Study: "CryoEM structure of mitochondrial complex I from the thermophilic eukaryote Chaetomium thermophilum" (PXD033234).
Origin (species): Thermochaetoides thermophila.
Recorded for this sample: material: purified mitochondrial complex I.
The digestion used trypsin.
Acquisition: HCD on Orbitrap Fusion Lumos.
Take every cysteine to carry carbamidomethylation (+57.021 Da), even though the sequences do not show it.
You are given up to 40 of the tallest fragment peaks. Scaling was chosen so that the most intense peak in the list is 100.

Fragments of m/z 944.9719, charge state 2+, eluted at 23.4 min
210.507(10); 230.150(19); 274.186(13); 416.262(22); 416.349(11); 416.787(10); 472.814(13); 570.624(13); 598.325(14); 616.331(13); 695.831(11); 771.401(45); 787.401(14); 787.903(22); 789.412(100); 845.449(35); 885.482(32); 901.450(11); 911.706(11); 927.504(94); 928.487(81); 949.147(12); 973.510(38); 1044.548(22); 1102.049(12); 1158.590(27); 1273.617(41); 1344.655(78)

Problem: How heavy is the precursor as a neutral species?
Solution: The m/z less the proton mass (1.00728), all multiplied by 2, is 1887.929 Da.

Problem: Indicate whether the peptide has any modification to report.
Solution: No, none to report.

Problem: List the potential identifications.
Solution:
* VTDTKADNAQAQTEAAVR (confidence 0.99)

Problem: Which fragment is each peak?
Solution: {"274.186": "y2", "416.262": "y4", "598.325": "b6-H2O", "616.331": "b6", "787.401": "y15(2+)", "787.903": "y15(2+) iso1", "845.449": "y8", "973.510": "y9", "1044.548": "y10", "1158.590": "y11", "1273.617": "y12", "1344.655": "b13"}